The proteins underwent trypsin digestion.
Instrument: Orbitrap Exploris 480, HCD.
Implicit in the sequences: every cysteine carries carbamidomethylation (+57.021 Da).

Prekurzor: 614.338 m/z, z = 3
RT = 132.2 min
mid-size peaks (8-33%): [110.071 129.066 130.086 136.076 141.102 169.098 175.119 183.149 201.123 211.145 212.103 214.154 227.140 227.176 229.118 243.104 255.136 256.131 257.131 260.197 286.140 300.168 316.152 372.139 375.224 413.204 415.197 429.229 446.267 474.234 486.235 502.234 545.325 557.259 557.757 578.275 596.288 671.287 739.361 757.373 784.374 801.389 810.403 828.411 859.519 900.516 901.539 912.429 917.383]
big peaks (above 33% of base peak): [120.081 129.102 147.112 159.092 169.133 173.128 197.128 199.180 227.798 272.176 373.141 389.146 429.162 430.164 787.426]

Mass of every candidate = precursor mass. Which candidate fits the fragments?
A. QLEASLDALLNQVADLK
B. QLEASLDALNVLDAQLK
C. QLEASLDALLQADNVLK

Option A. Matches among the b and y ions: 8 for A, 5 for B and 6 for C.

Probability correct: 0.99
Matched peaks: y1-H2O at 129.102; y1-NH3 at 130.086; y1 at 147.112; a2 at 214.154; y2 at 260.197; y3 at 375.224; y5 at 545.325; b7-H2O at 739.361; b7 at 757.373; y7 at 787.426; b8-H2O at 810.403; b8 at 828.411; y8 at 900.516